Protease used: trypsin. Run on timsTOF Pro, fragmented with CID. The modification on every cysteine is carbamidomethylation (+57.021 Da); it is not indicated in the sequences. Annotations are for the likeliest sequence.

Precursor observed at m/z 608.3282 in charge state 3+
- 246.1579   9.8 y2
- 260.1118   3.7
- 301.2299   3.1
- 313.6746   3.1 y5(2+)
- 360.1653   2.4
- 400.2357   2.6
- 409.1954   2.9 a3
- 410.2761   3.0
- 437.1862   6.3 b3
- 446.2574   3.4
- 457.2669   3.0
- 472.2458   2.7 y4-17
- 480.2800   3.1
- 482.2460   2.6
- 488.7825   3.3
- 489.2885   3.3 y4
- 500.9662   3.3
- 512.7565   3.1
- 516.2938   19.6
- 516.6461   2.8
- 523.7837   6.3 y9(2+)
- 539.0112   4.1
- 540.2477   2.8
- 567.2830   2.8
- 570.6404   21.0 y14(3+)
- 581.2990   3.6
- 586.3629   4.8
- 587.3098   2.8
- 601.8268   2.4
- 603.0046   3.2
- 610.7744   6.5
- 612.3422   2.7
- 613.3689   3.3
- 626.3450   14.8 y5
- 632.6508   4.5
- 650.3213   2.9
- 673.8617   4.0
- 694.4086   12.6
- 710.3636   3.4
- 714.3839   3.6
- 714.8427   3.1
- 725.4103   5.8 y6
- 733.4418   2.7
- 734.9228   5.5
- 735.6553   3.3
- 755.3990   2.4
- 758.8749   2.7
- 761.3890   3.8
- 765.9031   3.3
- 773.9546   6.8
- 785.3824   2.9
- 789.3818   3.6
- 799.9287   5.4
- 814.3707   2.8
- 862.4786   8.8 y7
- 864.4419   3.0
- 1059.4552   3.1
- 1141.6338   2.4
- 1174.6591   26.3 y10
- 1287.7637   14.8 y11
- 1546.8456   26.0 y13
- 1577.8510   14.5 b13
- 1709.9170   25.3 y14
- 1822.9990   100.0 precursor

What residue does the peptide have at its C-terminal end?
Arginine, symbol R.

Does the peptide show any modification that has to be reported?
No, none to report.

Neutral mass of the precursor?
1821.963 Da, obtained as 3 × (m/z − 1.00728).

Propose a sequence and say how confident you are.
IYCVLKSPHVHKDAR, probability 0.99